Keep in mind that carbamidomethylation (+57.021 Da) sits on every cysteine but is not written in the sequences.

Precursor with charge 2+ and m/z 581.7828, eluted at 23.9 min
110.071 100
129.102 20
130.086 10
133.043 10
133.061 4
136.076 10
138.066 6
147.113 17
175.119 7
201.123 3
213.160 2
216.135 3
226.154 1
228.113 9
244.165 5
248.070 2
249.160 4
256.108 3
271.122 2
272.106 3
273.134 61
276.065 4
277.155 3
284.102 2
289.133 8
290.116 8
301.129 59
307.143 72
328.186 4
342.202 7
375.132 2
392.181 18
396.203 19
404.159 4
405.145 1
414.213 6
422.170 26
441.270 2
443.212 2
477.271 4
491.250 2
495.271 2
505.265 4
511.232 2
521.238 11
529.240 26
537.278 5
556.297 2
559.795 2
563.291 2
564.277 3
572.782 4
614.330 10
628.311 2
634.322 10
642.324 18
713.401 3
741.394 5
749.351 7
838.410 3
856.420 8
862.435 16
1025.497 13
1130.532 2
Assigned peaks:
y1 +K 147.113
y2 +C 307.143
y3 +D 422.170
y4 +V 521.238
y5 +I 634.322
y6 +D 749.351
y7 +L 862.435
y8 +Y 1025.497
b2 +HY 301.129
b3 +L 414.213
b4 +D 529.240
b5 +I 642.324
b6 +V 741.394
b7 +D 856.420
y1-18 129.102
y1-17 130.086
y2-18 289.133
y2-17 290.116
y3-18 404.159
y3-17 405.145
b3-18 396.203
b4-18 511.232
b7-18 838.410
a2 273.134
a5 614.330
a6 713.401
precursor-18^2 572.782
IV internal 213.160
DC-28 internal 248.070
YL-28 internal 249.160
DC internal 276.065
YL internal 277.155
DIV internal 328.186
LDI internal 342.202
VDC internal 375.132
YLD internal 392.181
LDIV internal 441.270
DIVD internal 443.212
YLDI internal 505.265
imm(H) 110.071
imm(C(cam)) 133.043
imm(Y) 136.076
Likeliest peptide: HYLDIVDCK [0.99]
Modified residues: only the fixed ones
Intensity explained: 90%
Bonds covered: 8 of 8
Protein's organism: Homo sapiens
Neutral mass: 1161.551 Da
Stretches of unproven order: none

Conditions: Sample species: Homo sapiens. Sample conditions: clinical group: histologically normal; time: adult; material: heart; extract: basic reversed-phase peptide fractionation; method: basic reversed-phase fractionation, LTQ Orbitrap Velos; fraction: 01. Acquired with HCD fragmentation.